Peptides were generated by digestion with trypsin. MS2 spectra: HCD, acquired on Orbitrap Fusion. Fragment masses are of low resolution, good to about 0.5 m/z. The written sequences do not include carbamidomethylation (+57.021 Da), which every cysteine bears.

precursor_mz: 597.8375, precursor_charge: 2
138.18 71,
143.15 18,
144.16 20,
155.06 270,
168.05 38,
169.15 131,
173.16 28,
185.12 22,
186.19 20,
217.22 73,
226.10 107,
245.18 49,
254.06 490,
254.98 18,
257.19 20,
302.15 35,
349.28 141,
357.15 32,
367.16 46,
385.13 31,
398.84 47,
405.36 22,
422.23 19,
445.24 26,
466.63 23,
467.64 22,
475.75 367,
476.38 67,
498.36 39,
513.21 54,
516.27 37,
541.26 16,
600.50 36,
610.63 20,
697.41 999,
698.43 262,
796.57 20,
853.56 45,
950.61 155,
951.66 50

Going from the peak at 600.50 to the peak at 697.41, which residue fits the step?
The gap amounts to 96.91; the matching residue is proline (P) at residue mass 97.05.

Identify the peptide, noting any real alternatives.
1) LMPGVPSPLAGR | 99%

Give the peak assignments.
y6 600.50; y7 697.41; y7++ 349.28; y8 796.57; y8++ 398.84; y9 853.56; y10 950.61; y10++ 475.75; b2 245.18; b5 498.36; a2 217.22; y7 isotope 698.43; y10 isotope 951.66

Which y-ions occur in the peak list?
y6, y7, y8, y9 and y10.

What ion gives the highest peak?
You are looking at y7 at m/z 697.41, which corresponds to the last 7 residues (PSPLAGR), charge 1+.

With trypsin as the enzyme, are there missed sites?
Missed sites: 0.